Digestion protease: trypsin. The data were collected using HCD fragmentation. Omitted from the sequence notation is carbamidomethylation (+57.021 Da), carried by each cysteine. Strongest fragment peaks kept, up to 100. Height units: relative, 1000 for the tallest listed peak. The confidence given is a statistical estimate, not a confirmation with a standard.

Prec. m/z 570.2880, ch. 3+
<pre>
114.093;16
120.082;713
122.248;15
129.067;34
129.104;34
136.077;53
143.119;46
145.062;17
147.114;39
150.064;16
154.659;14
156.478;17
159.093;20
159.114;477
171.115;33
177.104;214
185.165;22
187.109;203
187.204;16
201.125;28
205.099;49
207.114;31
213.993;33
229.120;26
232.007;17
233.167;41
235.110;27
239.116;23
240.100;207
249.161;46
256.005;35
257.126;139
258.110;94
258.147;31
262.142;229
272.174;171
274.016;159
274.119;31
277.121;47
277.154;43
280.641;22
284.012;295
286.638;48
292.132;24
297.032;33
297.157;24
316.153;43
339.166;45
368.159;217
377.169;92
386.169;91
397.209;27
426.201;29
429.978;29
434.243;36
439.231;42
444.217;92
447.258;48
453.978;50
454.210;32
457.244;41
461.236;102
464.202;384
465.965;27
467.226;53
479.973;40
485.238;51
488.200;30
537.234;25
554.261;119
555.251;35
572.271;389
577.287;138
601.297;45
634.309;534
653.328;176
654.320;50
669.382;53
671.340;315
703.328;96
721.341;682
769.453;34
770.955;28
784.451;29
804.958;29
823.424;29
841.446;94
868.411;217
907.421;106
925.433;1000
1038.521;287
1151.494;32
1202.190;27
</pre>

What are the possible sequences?
SVEQQVIGFSGLSDDK
Match confidence: 0.99
Close rivals: none

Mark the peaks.
147.114: y1
262.142: y2
377.169: y3
464.202: y4
577.287: y5
634.309: y6
721.341: y7
868.411: y8
925.433: y9
1038.521: y10
187.109: b2
316.153: b3
572.271: b5
671.340: b6
841.446: b8
129.104: y1-H2O
703.328: y7-H2O
907.421: y9-H2O
454.210: y9-H2O^2
426.201: b4-H2O
554.261: b5-H2O
555.251: b5-NH3
653.328: b6-H2O
654.320: b6-NH3
159.114: a2
143.119: int. IG-CO
145.062: int. SG
171.115: int. IG
177.104: int. GF-CO
201.125: int. LS
205.099: int. GF
207.114: int. FS-CO
229.120: int. VE
235.110: int. FS
240.100: int. EQ-H2O
257.126: int. QQ
258.110: int. EQ
258.147: int. SGL
274.119: int. GFS-H2O
292.132: int. GFS
368.159: int. EQQ-H2O
386.169: int. EQQ
485.238: int. VEQQ
120.082: Imm-F

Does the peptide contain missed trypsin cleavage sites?
No, none.

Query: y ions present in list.
y1, y2, y3, y4, y5, y6, y7, y8, y9 and y10.